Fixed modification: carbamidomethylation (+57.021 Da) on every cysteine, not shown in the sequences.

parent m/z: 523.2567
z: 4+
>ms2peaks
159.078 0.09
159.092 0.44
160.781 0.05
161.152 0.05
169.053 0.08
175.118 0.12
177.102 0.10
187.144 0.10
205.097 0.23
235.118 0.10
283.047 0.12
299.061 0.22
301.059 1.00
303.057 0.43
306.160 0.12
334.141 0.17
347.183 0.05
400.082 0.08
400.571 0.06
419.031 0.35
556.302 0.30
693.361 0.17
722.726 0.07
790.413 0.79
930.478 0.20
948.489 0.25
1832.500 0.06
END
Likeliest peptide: FGEFWFNTLGTPHHMLR
Confidence: 90%
Alternatives: none in contention
Molecular formula: C99H136N26O23S
Precursor mass error: -0.7 ppm
Matched intensity: 52%
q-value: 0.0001
Protein match: Phosphoribosylaminoimidazole-succinocarboxamide synthase (purC, A0A060HH76)
Position in protein: 51-67
Assigned peaks: y6 (790.413) | W immonium (159.092) | y4 (556.302) | y8 (948.489) | b2 (205.097) | y8-H2O (930.478) | b3 (334.141) | y5 (693.361) | y1 (175.118) | PH internal (235.118) | a2 (177.102) | GT internal (159.078) | y5 2+ (347.183)

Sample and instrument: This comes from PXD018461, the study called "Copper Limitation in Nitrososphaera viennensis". The material is from Nitrososphaera viennensis EN76. Recorded for this sample: strain: EN76; material: cells; treatment: copper limitation (TETA chelator); time: 13 days; extract: TRIzol protein extract. The peptides result from digestion with trypsin. The spectra were recorded on Q Exactive Plus. The peak lists were processed by MaxQuant, which moves fragments of known charge to their 1+ m/z.